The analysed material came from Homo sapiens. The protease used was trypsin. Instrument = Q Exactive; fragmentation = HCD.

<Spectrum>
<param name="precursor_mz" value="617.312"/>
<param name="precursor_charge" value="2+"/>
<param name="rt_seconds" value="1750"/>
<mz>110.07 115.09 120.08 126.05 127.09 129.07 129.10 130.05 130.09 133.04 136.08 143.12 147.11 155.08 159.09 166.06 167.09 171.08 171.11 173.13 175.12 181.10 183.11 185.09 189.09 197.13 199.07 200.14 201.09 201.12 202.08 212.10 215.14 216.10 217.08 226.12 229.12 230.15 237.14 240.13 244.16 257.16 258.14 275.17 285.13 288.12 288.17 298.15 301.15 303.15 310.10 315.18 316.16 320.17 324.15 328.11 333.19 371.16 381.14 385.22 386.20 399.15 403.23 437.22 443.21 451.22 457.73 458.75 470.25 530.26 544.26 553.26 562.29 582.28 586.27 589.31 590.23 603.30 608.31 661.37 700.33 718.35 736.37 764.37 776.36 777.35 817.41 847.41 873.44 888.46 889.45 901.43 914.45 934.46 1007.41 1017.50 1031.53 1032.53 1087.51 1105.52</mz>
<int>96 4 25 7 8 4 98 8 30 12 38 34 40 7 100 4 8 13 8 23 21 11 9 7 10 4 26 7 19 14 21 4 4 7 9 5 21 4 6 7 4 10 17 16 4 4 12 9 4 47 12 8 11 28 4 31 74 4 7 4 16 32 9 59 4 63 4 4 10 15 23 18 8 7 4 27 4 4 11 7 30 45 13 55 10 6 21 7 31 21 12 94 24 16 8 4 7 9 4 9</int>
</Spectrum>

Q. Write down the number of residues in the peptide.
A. It has 9 residues.

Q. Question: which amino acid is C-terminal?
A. K, that is, lysine.

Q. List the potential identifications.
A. YRPAEFHWK
Estimated confidence: fairly high, 95%

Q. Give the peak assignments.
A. 110.07 immonium H, 120.08 immonium F, 129.10 y1-H2O, 130.09 y1-NH3, 136.08 immonium Y, 147.11 y1, 159.09 immonium W, 201.09 internal AE, 285.13 internal FH, 303.15 b2-NH3, 315.18 y2-H2O, 316.16 y2-NH3, 320.17 b2, 324.15 internal HW, 333.19 y2, 451.22 b7++, 457.73 y7++, 470.25 y3, 544.26 b8++, 608.31 p-H2O++, 736.37 a6, 764.37 b6, 873.44 a7, 901.43 b7, 914.45 y7, 1087.51 b8
Likely interfering peptide: ESEAVEWQQK, charge 2, m/z 617.29; its peaks: 217.08 b2, 275.17 y2, 403.23 y3, 589.31 y4, 718.35 y5, 817.41 y6, 888.46 y7, 1017.50 y8